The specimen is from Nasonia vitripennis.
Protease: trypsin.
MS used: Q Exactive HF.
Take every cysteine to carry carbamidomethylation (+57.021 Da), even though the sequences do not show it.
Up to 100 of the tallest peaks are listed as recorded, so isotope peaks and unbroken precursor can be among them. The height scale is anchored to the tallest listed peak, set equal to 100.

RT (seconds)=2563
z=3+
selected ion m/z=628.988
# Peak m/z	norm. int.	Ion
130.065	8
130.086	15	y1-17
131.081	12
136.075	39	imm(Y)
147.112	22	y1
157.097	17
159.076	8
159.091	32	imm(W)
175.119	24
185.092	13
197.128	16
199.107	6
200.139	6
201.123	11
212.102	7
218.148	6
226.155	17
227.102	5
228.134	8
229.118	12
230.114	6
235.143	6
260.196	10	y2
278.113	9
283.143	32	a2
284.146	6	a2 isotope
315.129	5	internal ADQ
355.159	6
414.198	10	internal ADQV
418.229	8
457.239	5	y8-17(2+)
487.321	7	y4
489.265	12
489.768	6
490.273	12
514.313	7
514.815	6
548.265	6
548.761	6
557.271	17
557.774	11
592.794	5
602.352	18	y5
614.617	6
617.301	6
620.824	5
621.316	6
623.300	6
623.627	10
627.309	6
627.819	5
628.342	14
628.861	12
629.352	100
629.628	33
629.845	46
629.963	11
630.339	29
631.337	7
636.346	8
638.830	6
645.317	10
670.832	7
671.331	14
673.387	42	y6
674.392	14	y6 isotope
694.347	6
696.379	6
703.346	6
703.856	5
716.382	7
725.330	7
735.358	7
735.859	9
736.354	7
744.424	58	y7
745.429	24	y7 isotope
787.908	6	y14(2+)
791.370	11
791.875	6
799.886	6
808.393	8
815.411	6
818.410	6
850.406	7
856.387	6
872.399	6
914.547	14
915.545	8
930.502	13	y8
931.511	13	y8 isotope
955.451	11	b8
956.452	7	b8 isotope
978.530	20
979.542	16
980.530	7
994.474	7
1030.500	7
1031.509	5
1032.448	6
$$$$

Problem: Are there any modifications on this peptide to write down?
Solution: Negative.

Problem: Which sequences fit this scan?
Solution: FYKKDDGTWAADQVIK
Probability correct: 0.99

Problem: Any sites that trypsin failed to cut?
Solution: 2, after K3 and K4.